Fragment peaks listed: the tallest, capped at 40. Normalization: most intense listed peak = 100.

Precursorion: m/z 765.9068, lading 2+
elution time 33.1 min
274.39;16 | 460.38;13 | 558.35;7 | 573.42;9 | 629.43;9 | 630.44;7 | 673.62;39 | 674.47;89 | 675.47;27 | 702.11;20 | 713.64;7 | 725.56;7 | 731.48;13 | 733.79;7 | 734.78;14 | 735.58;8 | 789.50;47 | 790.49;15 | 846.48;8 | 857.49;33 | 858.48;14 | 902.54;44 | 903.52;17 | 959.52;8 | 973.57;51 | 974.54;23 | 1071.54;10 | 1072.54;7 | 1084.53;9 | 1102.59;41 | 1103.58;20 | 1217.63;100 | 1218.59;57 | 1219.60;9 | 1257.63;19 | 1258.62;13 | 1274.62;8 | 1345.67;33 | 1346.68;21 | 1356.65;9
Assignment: [Carbamidomethyl]-KKDEALDTLGEVR
Probability correct: 0.80
Not ruled out: K[Carbamidomethyl]KDEALDTLGEVR - 0.10
The fragments leave the site open.
Source protein: Poly granule-associated protein (PP_5008, Q88D20)
Protein positions: 8-20
Species: Pseudomonas putida
Neutral mass: 1529.799 Da
Labelled peaks (best match): {"y2": 274.39, "y4": 460.38, "b4": 558.35, "y5": 573.42, "b5": 629.43, "y12^2+": 673.62, "y6": 674.47, "y6 isotope": 675.47, "b6-NH3": 725.56, "y7": 789.50, "y7 isotope": 790.49, "b7": 857.49, "b7 isotope": 858.48, "y8": 902.54, "y8 isotope": 903.52, "y9": 973.57, "y9 isotope": 974.54, "b9": 1071.54, "b9 isotope": 1072.54, "y10-H2O": 1084.53, "y10": 1102.59, "y10 isotope": 1103.58, "y11": 1217.63, "y11 isotope": 1218.59, "b11": 1257.63, "b11 isotope": 1258.62, "y12": 1345.67, "y12 isotope": 1346.68, "b12": 1356.65}

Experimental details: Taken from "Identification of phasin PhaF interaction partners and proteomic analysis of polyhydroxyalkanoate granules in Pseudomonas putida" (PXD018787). The sample was taken from Pseudomonas putida KT2440. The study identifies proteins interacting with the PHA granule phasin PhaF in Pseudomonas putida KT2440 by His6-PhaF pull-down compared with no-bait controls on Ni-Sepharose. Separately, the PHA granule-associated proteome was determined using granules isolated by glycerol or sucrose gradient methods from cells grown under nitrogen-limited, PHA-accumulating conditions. The sample: strain: KT2440; material: PHA granules; medium: M63 nitrogen-limited minimal medium with 15 mM sodium octanoate; time: 24 hours; extract: sucrose gradient granule isolation. Digestion protease: trypsin. Peptides were fragmented with CID and the spectra were recorded on LTQ Orbitrap Velos. Expect fragment mass errors of up to 0.5 m/z.